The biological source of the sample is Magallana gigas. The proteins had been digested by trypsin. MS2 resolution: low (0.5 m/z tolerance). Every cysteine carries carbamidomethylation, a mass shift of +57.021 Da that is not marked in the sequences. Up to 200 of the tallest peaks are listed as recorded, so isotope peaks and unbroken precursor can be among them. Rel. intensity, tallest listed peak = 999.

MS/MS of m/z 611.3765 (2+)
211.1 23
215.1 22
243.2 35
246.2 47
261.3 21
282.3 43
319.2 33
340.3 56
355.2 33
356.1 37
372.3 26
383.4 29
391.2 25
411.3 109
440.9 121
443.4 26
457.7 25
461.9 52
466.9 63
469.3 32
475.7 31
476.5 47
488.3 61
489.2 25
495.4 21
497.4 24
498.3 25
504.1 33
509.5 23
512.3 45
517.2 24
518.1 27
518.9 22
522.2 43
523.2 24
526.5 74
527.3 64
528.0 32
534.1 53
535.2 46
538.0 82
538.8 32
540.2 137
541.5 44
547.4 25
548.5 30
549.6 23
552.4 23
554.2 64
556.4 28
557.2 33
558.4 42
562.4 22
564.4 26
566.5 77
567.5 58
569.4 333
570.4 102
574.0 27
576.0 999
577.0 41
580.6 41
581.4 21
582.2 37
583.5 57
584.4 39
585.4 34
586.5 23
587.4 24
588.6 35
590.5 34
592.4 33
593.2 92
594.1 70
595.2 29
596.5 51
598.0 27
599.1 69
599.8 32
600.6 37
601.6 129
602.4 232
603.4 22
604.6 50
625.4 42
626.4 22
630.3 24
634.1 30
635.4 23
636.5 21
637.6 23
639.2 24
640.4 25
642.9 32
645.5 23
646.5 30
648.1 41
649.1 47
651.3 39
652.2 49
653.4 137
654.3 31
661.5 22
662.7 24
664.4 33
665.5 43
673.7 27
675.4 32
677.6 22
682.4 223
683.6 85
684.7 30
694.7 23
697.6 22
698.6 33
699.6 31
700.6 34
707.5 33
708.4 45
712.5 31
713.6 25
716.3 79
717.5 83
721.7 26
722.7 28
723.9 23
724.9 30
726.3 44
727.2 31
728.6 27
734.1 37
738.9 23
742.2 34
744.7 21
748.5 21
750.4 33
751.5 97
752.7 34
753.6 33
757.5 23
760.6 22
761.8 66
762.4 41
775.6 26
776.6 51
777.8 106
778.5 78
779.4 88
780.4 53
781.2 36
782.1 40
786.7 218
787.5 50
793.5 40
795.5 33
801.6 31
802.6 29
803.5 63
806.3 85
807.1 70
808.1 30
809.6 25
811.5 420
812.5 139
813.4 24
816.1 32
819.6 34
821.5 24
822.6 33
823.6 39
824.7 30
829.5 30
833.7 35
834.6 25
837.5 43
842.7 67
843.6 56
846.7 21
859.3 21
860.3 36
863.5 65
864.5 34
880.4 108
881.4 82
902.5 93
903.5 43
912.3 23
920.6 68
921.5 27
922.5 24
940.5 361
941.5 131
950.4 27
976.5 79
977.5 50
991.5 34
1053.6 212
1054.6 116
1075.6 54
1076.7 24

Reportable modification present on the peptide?
No, none to report.

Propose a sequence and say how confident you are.
APLEEIPLIVK
How sure: very strong

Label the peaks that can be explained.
{"246.2": "y2", "569.4": "y5", "682.4": "y6", "811.5": "y7", "940.5": "y8", "1053.6": "y9", "576.0": "y10++", "411.3": "b4", "540.2": "b5", "653.4": "b6", "750.4": "b7", "863.5": "b8", "976.5": "b9", "1075.6": "b10", "602.4": "precursor-H2O++", "570.4": "y5 M+1", "654.3": "b6 M+1", "683.6": "y6 M+1", "812.5": "y7 M+1", "864.5": "b8 M+1", "941.5": "y8 M+1", "977.5": "b9 M+1", "1054.6": "y9 M+1", "1076.7": "b10 M+1"}

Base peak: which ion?
The signal at m/z 576.0 is annotated y10++: the last 10 residues (PLEEIPLIVK), charge 2+.